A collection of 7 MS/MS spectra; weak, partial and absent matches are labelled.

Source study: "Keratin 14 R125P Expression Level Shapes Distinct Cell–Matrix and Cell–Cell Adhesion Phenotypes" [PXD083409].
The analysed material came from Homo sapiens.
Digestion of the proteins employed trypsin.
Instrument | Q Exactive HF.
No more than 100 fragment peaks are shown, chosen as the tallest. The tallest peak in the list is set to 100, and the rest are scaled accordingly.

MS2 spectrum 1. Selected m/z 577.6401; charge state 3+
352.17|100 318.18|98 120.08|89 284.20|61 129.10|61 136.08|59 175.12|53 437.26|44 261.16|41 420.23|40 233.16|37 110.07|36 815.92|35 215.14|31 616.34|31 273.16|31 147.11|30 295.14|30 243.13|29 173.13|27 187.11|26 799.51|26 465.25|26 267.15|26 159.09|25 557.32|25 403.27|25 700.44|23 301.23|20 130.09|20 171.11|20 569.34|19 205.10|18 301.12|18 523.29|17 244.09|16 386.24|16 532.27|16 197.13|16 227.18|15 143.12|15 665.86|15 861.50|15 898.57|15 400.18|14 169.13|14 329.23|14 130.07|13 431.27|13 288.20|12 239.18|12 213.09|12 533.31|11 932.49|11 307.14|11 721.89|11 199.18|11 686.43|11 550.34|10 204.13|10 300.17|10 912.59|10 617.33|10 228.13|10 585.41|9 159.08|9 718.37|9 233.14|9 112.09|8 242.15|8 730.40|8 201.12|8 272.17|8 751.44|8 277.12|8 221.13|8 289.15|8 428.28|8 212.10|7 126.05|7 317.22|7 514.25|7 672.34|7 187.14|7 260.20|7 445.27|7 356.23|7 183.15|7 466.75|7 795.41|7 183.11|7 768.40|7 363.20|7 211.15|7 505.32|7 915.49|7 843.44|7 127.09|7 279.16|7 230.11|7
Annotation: 120.08 is F immonium, 129.10 is a2, 175.12 is y1, 815.92 is y13 2+, 616.34 is y9 2+, 159.09 is W immonium, 557.32 is y4, 301.12 is GDQ internal, 523.29 is y8 2+, 665.86 is y10 2+, 400.18 is b4, 932.49 is y7, 112.09 is R-NH3 immonium, 428.28 is y3, 672.34 is y5, 466.75 is y7 2+, 768.40 is y6-NH3, 279.16 is y4 2+
Top candidate: VGDQVWLFIDEPRR selected as M+1 (near certain)
Modified residues: none
Monoisotopic mass: 1728.8948 Da

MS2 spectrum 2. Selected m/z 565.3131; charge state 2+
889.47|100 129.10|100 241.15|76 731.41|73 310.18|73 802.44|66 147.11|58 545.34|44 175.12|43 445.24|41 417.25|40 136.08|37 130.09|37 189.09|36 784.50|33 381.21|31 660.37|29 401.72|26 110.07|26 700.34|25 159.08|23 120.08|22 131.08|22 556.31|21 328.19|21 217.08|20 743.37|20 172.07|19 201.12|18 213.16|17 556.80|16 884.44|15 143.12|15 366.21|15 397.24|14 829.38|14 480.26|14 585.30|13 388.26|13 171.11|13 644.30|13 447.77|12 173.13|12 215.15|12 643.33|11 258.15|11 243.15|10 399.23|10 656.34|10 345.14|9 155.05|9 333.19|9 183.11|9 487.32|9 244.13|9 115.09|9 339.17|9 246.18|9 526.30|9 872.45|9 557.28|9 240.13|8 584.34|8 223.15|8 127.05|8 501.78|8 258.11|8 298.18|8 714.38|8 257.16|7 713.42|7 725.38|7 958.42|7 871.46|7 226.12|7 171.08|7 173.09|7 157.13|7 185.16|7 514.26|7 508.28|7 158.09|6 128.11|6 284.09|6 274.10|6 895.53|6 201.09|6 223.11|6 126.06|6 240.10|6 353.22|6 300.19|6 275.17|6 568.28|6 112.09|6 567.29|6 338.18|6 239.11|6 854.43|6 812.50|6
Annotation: 889.47 is y9, 129.10 is y1-H2O, 241.15 is b2, 731.41 is y7, 310.18 is b3-H2O, 802.44 is y8, 147.11 is y1, 545.34 is y5, 445.24 is y9 2+, 417.25 is y4, 130.09 is y1-NH3, 381.21 is b4-H2O, 660.37 is y6, 401.72 is y8 2+, 159.08 is SA internal, 131.08 is SA-CO internal, 556.31 is parent-H2O 2+, 328.19 is b3, 172.07 is GN internal, 201.12 is LS internal, 213.16 is a2, 556.80 is parent-NH3 2+, 884.44 is b9, 366.21 is y7 2+, 173.13 is LS-CO internal, 399.23 is b4, 345.14 is SAAD internal, 183.11 is LS-H2O internal, 244.13 is DK internal, 246.18 is y2, 872.45 is y9-NH3, 223.15 is b2-H2O, 501.78 is y10 2+, 258.11 is AAD internal, 714.38 is y7-NH3, 871.46 is y9-H2O, 300.19 is a3
Top candidate: [Formyl]-VLSAADKGNVK (very likely)
Modified residues: formylation on the N-terminus
Monoisotopic mass: 1128.6139 Da

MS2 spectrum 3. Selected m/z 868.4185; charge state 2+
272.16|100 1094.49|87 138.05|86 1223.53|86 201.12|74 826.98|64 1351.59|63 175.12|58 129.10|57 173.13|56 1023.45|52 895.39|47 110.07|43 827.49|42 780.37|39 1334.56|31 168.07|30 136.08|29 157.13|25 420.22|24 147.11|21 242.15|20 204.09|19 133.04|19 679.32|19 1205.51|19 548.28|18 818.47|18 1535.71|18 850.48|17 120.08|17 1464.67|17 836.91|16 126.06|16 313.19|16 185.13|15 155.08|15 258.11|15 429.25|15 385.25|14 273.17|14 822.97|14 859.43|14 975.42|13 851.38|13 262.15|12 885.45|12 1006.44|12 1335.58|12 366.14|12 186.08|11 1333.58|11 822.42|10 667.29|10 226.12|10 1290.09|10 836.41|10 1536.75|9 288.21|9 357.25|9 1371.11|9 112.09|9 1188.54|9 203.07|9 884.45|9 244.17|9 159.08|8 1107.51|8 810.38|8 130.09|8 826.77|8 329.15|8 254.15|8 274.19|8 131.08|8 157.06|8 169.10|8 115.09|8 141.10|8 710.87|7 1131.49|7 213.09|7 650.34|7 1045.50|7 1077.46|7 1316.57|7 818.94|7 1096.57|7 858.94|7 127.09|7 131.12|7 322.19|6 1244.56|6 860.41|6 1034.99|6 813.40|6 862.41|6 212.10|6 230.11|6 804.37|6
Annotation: 272.16 is b3, 1094.49 is y10, 1223.53 is y11, 201.12 is b2, 1351.59 is y12, 175.12 is y1, 173.13 is a2, 1023.45 is y9, 895.39 is y8, 780.37 is y7, 1334.56 is y12-NH3, 157.13 is AL-CO internal, 420.22 is y4, 242.15 is LQ internal, 679.32 is y6, 1205.51 is y11-H2O, 548.28 is y5, 1535.71 is y14, 1464.67 is y13, 313.19 is ALQ internal, 185.13 is AL internal, 258.11 is QE internal, 385.25 is b4, 262.15 is y2, 1333.58 is y12-H2O, 667.29 is y12-H2O 2+, 357.25 is a4, 112.09 is R-NH3 immonium, 244.17 is a3, 159.08 is GT internal, 329.15 is QEA internal, 254.15 is b3-H2O, 131.08 is GT-CO internal, 1077.46 is y10-NH3, 230.11 is QE-CO internal
Top candidate: TVALQEAQDTMQGTSR (near certain)
Modified residues: none
Monoisotopic mass: 1734.8207 Da

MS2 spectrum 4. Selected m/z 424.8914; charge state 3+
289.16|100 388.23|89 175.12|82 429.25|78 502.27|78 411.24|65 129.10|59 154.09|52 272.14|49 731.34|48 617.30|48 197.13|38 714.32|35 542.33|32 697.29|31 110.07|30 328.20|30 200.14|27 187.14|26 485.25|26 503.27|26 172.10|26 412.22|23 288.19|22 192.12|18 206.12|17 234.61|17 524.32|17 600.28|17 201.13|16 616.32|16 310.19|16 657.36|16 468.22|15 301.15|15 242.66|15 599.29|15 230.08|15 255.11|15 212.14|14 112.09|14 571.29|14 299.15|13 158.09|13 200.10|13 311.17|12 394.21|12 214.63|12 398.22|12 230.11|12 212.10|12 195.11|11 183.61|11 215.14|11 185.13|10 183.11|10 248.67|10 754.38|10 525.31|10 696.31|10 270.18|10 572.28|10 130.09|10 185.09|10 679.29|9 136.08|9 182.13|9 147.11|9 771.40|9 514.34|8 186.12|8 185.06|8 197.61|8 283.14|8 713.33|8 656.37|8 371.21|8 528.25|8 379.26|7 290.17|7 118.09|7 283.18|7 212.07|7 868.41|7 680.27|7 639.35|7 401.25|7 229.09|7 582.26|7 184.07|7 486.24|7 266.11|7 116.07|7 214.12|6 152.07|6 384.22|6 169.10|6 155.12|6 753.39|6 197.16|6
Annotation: 289.16 is y2, 388.23 is y3, 175.12 is y1, 429.25 is b4, 502.27 is y4, 411.24 is b4-H2O, 272.14 is y2-NH3, 731.34 is y6, 617.30 is y5, 197.13 is TL-H2O internal, 714.32 is y6-NH3, 542.33 is b5, 328.20 is b3, 200.14 is b2, 187.14 is TL-CO internal, 485.25 is y4-NH3, 412.22 is b4-NH3, 206.12 is b4-H2O 2+, 524.32 is b5-H2O, 600.28 is y5-NH3, 310.19 is b3-H2O, 301.15 is AQT internal, 230.08 is NN[Deamidated] internal, 112.09 is R-NH3 immonium, 158.09 is y1-NH3, 200.10 is AQ internal, 311.17 is b3-NH3, 230.11 is QT internal, 212.10 is QT-H2O internal, 215.14 is TL internal, 183.11 is b2-NH3, 754.38 is b7-NH3, 182.13 is b2-H2O, 771.40 is b7, 514.34 is a5, 186.12 is NV-CO internal, 283.14 is AQT-H2O internal, 656.37 is b6, 371.21 is y3-NH3, 868.41 is b8-NH3, 639.35 is b6-NH3, 401.25 is a4, 214.12 is NV internal, 753.39 is b7-H2O
Top candidate: KAQTLNN[Deamidated]NVNR (likely) or KAQTLN[Deamidated]NNVNR (long shot)
The fragments leave the site open.

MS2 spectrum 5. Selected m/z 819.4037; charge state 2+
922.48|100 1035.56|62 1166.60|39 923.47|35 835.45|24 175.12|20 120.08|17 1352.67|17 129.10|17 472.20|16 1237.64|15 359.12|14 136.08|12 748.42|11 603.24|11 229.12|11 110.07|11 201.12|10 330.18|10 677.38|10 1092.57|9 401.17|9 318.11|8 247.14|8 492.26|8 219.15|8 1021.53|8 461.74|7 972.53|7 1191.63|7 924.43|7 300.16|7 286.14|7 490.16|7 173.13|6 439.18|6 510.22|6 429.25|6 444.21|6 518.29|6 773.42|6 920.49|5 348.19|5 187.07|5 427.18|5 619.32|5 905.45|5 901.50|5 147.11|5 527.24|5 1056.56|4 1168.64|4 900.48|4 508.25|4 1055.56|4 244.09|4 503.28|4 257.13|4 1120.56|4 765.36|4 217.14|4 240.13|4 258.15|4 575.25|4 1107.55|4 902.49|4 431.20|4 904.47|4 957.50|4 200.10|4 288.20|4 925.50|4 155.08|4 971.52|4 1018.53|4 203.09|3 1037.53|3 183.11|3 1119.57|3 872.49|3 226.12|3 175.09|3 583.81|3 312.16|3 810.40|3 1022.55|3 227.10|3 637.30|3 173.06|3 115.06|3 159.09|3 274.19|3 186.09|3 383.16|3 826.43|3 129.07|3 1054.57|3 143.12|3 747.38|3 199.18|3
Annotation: 922.48 is y8, 1035.56 is y9, 1166.60 is y10, 835.45 is y7, 175.12 is y1, 1352.67 is y12, 472.20 is b5, 1237.64 is y11, 748.42 is y6, 603.24 is b6, 229.12 is DI internal, 201.12 is IS internal, 677.38 is y5, 401.17 is b4, 318.11 is DAM internal, 492.26 is y4, 461.74 is y8 2+, 300.16 is IDA internal, 286.14 is b3, 173.13 is IS-CO internal, 444.21 is a5, 518.29 is y9 2+, 187.07 is DA internal, 619.32 is y11 2+, 905.45 is y8-NH3, 258.15 is a3, 431.20 is IDAM internal, 904.47 is y8-H2O, 1018.53 is y9-NH3, 203.09 is AM internal, 183.11 is IS-H2O internal, 175.09 is AM-CO internal, 583.81 is y10 2+, 810.40 is parent-H2O 2+, 173.06 is b2, 274.19 is y2, 383.16 is b4-H2O
Top candidate: GDIDAMISSAK[Carbamidomethyl]SMVR (likely)

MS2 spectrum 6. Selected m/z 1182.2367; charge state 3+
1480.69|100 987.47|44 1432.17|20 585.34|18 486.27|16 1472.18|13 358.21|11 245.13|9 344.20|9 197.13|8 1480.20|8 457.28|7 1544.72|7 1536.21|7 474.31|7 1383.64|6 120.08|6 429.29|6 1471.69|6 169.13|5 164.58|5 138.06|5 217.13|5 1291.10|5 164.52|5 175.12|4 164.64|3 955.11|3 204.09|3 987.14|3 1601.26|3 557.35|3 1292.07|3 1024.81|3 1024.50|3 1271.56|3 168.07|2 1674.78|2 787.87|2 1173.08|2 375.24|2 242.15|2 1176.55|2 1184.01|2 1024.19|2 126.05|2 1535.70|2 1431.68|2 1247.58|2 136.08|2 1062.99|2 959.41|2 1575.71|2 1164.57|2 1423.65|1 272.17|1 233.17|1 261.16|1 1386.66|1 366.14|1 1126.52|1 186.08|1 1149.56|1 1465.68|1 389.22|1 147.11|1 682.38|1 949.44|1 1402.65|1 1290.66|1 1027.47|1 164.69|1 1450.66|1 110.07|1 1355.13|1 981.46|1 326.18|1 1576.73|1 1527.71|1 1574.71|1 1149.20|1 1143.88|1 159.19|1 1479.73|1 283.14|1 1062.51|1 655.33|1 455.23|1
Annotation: 1480.69 is y26 2+, 1432.17 is y25 2+, 585.34 is b5, 486.27 is PFLQ internal, 1472.18 is y26-NH3 2+, 358.21 is PFL internal, 245.13 is PF internal, 344.20 is b3, 197.13 is b2, 457.28 is b4, 1544.72 is y27 2+, 1536.21 is y27-NH3 2+, 1383.64 is y24 2+, 120.08 is F immonium, 429.29 is a4, 1471.69 is y26-H2O 2+, 169.13 is a2, 217.13 is PF-CO internal, 1291.10 is y22 2+, 175.12 is y1, 1601.26 is y28 2+, 557.35 is a5, 1271.56 is y11, 1674.78 is y29 2+, 787.87 is y13 2+, 242.15 is LQ internal, 1176.55 is parent-NH3 3+, 1535.70 is y27-H2O 2+, 1247.58 is y21 2+, 136.08 is Y immonium, 959.41 is y8, 1575.71 is y13 isotope, 1423.65 is y25-NH3 2+, 233.17 is FL-CO internal, 261.16 is FL internal, 1126.52 is y19 2+, 389.22 is FLQ internal, 682.38 is b6, 1355.13 is y23 2+, 326.18 is b3-H2O, 1574.71 is y13, 283.14 is PGQ internal, 655.33 is y5
Top candidate: VPFLQPPGQSQ[Deamidated]LQASYVEFRPSQGC[Carbamidomethyl]SPGYYR (likely) or VPFLQPPGQSQLQ[Deamidated]ASYVEFRPSQGC[Carbamidomethyl]SPGYYR (long shot) or VPFLQPPGQSQLQASYVEFRPSQ[Deamidated]GC[Carbamidomethyl]SPGYYR (long shot)
The fragments leave the site open.

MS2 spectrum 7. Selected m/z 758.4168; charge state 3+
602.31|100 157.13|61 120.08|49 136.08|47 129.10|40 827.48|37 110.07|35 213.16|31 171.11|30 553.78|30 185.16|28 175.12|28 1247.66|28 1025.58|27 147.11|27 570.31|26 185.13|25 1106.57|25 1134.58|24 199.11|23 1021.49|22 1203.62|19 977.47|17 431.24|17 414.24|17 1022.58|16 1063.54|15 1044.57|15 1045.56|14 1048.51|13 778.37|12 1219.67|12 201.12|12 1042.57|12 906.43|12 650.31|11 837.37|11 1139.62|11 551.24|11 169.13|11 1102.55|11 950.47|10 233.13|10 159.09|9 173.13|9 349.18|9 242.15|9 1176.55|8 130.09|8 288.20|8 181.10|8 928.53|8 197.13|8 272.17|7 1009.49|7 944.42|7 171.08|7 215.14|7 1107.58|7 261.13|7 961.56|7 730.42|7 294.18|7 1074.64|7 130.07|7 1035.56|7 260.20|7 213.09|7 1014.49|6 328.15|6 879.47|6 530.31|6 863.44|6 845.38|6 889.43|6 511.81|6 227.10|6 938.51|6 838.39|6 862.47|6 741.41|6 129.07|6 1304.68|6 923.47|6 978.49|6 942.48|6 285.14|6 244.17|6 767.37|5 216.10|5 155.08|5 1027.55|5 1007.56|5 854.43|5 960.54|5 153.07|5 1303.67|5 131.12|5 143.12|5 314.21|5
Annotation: 157.13 is a2, 120.08 is F immonium, 129.10 is y1-H2O, 827.48 is y7, 110.07 is H immonium, 1247.66 is b11, 1025.58 is y9, 147.11 is y1, 185.13 is b2, 1134.58 is b10, 1021.49 is b9, 431.24 is y3, 414.24 is y7 2+, 1044.57 is y18 2+, 1219.67 is a11, 130.09 is y1-NH3, 928.53 is y8, 730.42 is y6, 294.18 is y2, 1035.56 is y18-H2O 2+, 530.31 is y4, 244.17 is a3, 1007.56 is y9-H2O
Top candidate: AISTTFERDILPTPTVVHFK selected as M+1 (near certain)
Modified residues: none
Monoisotopic mass: 2271.2263 Da